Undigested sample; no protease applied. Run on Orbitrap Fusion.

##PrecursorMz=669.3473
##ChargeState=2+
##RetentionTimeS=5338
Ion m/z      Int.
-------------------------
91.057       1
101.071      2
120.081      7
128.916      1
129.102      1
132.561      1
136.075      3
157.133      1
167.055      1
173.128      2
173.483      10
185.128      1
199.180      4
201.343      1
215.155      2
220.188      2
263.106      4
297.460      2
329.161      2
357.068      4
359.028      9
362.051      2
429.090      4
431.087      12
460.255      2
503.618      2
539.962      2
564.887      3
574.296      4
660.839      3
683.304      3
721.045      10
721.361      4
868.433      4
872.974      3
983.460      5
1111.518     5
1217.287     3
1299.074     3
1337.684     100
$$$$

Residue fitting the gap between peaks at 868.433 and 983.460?
Spacing 115.027 -> aspartate (D), residue mass 115.027.

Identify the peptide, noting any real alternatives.
LLQDFFNGRDL - 0.99

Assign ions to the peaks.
{"imm Q": 101.071, "imm F": 120.081, "a2": 199.180, "y4": 460.255, "y5": 574.296, "p-NH3++": 660.839, "y6": 721.361, "y7": 868.433, "y8": 983.460, "y9": 1111.518, "p": 1337.684}

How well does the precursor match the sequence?
Using the theoretical m/z of 669.3461, one obtains an error of +1.9 ppm.

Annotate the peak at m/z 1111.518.
Assignment for m/z 1111.518: y9, i.e. the last 9 residues (QDFFNGRDL), charge 1+.